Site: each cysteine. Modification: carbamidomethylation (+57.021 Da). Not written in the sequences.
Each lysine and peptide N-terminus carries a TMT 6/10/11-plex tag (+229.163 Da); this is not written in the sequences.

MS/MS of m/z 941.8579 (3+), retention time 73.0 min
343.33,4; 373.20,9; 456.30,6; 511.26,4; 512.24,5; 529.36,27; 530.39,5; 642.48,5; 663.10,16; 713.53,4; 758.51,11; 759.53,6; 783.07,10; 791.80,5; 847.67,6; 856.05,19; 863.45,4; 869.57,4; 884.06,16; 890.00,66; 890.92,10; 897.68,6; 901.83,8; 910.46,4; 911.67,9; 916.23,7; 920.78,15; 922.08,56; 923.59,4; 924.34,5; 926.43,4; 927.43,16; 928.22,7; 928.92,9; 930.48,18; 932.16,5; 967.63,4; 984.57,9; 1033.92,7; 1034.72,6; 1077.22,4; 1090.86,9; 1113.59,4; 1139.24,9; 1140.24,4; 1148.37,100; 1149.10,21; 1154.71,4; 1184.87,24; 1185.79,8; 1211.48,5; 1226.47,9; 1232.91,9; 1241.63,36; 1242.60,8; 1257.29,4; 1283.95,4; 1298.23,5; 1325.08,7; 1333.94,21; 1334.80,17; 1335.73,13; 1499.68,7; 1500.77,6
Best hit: ILGSASPEEEQEKPILDRPTR
Match confidence: high
Error: -0.9 ppm
Intensity explained: 50%
Cleavages seen: 13 of 20
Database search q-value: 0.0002
Neutral mass: 2822.552 Da
Assignments:
1148.37,b17 2+
1241.63,y20 2+
529.36,y4
1184.87,y19 2+
856.05,y12 2+
663.10,y9 2+
884.06,b20 3+
920.78,y13 2+
758.51,b6
984.57,b8
373.20,y3
928.92,b13 2+
1090.86,b16 2+
1139.24,b17-H2O 2+
1226.47,b18 2+
911.67,y13-H2O 2+
1499.68,b12
456.30,b2
1500.77,b12 iso1
759.53,b6 iso1
791.80,y11 2+
512.24,y4-NH3
530.39,y4 iso1
343.33,b1
967.63,y8
1113.59,b9
1077.22,y16 2+
511.26,y4-H2O

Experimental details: The biological source of the sample is Homo sapiens. Conditions of this sample: fraction: 2. The protease here was trypsin. Tandem mass spectra were obtained on Orbitrap Fusion Lumos by means of CID fragmentation. Fragment masses are of low resolution, good to about 0.5 m/z.